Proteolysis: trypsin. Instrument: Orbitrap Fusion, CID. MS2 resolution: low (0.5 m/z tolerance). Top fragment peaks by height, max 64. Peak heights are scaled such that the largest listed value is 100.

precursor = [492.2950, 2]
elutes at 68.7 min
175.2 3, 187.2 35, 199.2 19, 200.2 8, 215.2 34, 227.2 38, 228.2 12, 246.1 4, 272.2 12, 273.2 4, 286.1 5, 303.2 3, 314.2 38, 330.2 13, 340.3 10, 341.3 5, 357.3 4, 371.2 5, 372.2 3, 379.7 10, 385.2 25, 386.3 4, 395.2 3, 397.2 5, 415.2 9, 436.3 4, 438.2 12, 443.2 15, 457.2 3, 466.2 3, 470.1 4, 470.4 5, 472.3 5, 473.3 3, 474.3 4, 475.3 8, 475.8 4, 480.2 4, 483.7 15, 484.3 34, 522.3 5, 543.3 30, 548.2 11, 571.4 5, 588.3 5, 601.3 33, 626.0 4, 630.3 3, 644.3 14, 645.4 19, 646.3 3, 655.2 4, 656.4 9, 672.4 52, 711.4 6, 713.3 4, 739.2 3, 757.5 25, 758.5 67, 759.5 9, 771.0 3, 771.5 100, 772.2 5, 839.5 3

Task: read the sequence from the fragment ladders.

Charge 2+ and m/z 492.2950 put the neutral mass of the precursor at 982.575 Da.

y series (read from the C-terminus; start 19.018, water plus a proton):
y1 175.2: +156.2 = R
y2 272.2: +97.0 = P
y3 371.2: +99.0 = V
y4 472.3: +101.1 = T
y6 644.3: +172.0 = a gap that fits A + T, or D + G (order open)
y7 757.5: +113.2 = L/I
From the end of the y ladder to the whole peptide (MH+): 226.1 = a gap that fits E + P, or L/I + L/I (order open)

b fragments, read from the N-terminus, starting with one proton (1.007):
b2 227.2: +226.2 = a gap that fits E + P, or L/I + L/I (order open)
b3 340.3: +113.1 = L/I
b4 397.2: +56.9 = G

The complement of y 472.3 lies 115.1 from b 397.2: D

From these steps alone: [226.2]LGDTVPR. L is written for L/I.

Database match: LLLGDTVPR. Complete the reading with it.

226.2 = LL (calculated 226.168)
The peptide's calculated mass is 982.581 Da.

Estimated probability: 0.99
Marked peaks: y1 175.2 | a2 199.2 | b2 227.2 | y2 272.2 | b3 340.3 | y3 371.2 | b4 397.2 | y4 472.3 | y6 644.3 | y7 757.5